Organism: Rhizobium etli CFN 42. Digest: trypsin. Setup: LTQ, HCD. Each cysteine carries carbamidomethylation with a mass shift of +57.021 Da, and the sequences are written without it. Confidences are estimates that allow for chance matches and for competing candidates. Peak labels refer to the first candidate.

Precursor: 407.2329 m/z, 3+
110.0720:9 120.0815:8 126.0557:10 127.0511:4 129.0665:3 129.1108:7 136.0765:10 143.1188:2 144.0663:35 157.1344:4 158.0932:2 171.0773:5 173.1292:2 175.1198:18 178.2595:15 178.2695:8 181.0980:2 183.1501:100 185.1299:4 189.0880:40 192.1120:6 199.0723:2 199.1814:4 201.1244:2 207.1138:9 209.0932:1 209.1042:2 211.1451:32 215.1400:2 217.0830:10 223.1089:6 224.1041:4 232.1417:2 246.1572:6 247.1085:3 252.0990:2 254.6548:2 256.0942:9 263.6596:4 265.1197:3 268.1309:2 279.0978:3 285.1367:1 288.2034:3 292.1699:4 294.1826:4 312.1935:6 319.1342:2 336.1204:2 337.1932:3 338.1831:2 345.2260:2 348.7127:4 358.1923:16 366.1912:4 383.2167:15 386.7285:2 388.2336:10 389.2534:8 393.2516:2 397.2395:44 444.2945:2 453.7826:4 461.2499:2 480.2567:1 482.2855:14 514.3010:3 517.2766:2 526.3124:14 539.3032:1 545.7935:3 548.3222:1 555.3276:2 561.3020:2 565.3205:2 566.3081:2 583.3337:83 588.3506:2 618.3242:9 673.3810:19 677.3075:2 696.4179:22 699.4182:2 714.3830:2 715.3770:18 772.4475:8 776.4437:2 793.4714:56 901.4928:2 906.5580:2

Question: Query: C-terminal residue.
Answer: R, arginine.

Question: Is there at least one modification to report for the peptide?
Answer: None.

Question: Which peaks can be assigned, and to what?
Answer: [(175.1198, "y1+"), (246.1572, "y2+"), (383.2167, "y3+"), (192.1120, "y3++"), (482.2855, "y4+"), (583.3337, "y5+"), (292.1699, "y5++"), (696.4179, "y6+"), (348.7127, "y6++"), (793.4714, "y7+"), (397.2395, "y7++"), (906.5580, "y8+"), (453.7826, "y8++"), (217.0830, "b2+"), (158.0932, "y1-NH3+"), (366.1912, "y3-NH3+"), (565.3205, "y5-H2O+"), (566.3081, "y5-NH3+"), (776.4437, "y7-NH3+"), (388.2336, "y7-H2O++"), (199.0723, "b2-H2O+"), (189.0880, "a2+"), (173.1292, "internal-TV-CO"), (183.1501, "internal-PL-CO"), (201.1244, "internal-TV"), (209.1042, "internal-HA"), (211.1451, "internal-PL"), (215.1400, "internal-IT"), (294.1826, "internal-TPL-H2O"), (312.1935, "internal-TPL"), (338.1831, "internal-TVH"), (548.3222, "internal-PITVH"), (110.0720, "Imm-H")]

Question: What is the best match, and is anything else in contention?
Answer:
  DTPLPITVHAR [0.99]

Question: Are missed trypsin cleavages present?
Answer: Zero.

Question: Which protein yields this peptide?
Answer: Putative nitrogen fixation protein (RHECIAT_PB0000276, B3Q2S8), residues 54 to 64.